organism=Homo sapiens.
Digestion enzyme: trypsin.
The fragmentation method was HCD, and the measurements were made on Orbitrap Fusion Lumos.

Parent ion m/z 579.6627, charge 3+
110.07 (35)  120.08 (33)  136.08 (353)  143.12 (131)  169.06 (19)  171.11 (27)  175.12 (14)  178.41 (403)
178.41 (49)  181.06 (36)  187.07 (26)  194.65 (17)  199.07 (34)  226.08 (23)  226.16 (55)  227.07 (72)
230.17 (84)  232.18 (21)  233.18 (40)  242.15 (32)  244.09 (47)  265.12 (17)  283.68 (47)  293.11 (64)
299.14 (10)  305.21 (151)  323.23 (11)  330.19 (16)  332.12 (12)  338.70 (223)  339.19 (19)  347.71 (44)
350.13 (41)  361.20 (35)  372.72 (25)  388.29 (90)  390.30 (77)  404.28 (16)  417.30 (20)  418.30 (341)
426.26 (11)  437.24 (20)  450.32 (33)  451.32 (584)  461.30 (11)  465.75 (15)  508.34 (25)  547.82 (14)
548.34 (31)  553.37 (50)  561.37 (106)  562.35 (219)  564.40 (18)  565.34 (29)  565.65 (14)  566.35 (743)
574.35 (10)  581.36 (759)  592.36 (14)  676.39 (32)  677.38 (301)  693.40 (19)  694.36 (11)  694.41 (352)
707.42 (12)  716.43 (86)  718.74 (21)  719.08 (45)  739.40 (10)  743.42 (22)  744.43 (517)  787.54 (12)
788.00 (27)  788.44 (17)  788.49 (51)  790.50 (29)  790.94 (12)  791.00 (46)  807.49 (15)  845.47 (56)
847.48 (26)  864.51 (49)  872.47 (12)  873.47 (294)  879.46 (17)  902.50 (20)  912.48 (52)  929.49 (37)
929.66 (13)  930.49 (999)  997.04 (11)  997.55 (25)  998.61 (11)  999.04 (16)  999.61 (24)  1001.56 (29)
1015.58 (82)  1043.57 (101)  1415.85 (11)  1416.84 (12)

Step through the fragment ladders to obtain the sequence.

The neutral mass calculated from the precursor m/z 579.6627 and charge 3+ is 1735.966 Da.

Here is the y series, read from the C-terminus and starting from water plus a proton (19.018):
y1 451.32: +432.30 = K(+304.21)
y2 566.35: +115.03 = D
y3 694.41: +128.06 = Q
y4 807.49: +113.08 = L/I
y5 864.51: +57.02 = G
From the final y ion to the full peptide (MH+): 872.46 = an open gap

b-ion series, N-terminus onward, starting at 1.007 (a proton):
b1 418.30: +417.29 = L/I with the terminal +304.21
b2 581.36: +163.06 = Y
b3 744.43: +163.07 = Y
b4 873.47: +129.04 = E
b5 930.49: +57.02 = G
b6 1043.57: +113.08 = L/I
Delta (MH+ - H2O - last b): 675.39 = an open gap

So the match is [TMTpro]-LYYEGLQDK[TMTpro], and its mass works out to 1735.964 Da. The mass differences alone cannot distinguish L from I.

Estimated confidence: 99%
Fragment assignments: 930.49 -> b5, 581.36 -> b2, 566.35 -> y2, 451.32 -> y1, 744.43 -> b3, 136.08 -> imm. Y, 694.41 -> y3, 418.30 -> b1, 677.38 -> y3-NH3, 873.47 -> b4, 338.70 -> y3-H2O^2+, 305.21 -> tag ion, 143.12 -> int(GL-CO), 1043.57 -> b6, 716.43 -> a3, 1015.58 -> a6, 390.30 -> a1, 293.11 -> int(YE), 845.47 -> a4, 226.16 -> y1^2+, 912.48 -> b5-H2O, 553.37 -> a2, 864.51 -> y5, 244.09 -> int(QD), 283.68 -> y2^2+, 347.71 -> y3^2+, 350.13 -> int(YEG), 242.15 -> int(LQ), 676.39 -> y3-H2O, 548.34 -> y2-H2O, 171.11 -> int(GL), 187.07 -> int(EG), 847.48 -> y5-NH3, 902.50 -> a5, 339.19 -> y3-NH3^2+, 169.06 -> int(EG-H2O), 265.12 -> int(YE-CO), 807.49 -> y4, 332.12 -> int(YEG-H2O)